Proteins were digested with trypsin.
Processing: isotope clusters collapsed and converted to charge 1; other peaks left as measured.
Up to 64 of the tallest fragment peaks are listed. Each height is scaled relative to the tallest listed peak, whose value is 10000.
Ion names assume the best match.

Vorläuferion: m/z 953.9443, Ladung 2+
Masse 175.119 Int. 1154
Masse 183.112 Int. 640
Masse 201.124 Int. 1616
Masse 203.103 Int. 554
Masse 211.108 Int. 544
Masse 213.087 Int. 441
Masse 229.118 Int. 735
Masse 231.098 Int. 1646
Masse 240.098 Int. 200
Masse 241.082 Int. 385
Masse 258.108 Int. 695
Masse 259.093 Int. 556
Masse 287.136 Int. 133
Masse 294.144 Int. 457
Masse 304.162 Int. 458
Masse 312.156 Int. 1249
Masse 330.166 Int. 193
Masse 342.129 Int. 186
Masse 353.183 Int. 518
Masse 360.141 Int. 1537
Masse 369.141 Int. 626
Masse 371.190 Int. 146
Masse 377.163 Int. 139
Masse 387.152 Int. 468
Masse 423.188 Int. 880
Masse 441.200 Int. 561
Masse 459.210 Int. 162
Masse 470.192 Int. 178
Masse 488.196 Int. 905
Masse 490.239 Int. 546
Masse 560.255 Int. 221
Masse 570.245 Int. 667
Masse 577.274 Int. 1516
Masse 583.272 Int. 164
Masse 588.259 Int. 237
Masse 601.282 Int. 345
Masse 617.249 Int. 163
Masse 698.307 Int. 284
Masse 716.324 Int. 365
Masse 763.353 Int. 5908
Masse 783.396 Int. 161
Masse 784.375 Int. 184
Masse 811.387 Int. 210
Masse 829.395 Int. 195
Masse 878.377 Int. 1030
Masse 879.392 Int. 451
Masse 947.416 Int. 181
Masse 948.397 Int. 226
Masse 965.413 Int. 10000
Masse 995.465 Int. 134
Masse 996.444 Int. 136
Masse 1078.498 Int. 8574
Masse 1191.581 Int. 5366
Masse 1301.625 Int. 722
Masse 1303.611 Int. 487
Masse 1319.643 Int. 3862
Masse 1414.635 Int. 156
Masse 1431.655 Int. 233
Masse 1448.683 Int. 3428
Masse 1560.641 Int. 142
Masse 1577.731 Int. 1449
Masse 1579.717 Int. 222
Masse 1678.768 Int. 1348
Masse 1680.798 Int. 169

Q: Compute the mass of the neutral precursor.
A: 1905.874 Da, obtained as 2 × (m/z − 1.00728).

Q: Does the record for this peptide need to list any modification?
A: No.

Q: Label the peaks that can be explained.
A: y1 at 175.119; a2 at 201.124; int. TE-CO at 203.103; b2-H2O at 211.108; int. TE-H2O at 213.087; b2 at 229.118; int. TE at 231.098; int. EQ-H2O at 240.098; int. EE-H2O at 241.082; int. EQ at 258.108; int. EE at 259.093; y2-NH3 at 287.136; y2 at 304.162; b3-H2O at 312.156; b3 at 330.166; int. TEE-H2O at 342.129; int. TEE at 360.141; int. EEQ-H2O at 369.141; int. EEQ at 387.152; b4-H2O at 441.200; b4 at 459.210; int. TEEQ at 488.196; y3 at 490.239; y4-NH3 at 560.255; b5-H2O at 570.245; y4 at 577.274; b5 at 588.259; b6-H2O at 698.307; y11-NH3++ at 716.324; y5 at 763.353; b7-H2O at 811.387; b7 at 829.395; y6 at 878.377; y7-H2O at 947.416; y7-NH3 at 948.397; y7 at 965.413; y8 at 1078.498; y9 at 1191.581; y10-H2O at 1301.625; y10 at 1319.643; y11-NH3 at 1431.655; y11 at 1448.683; y12 at 1577.731; y13 at 1678.768

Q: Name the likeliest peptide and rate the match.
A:
  EVTEEQLISDWSWER: 0.99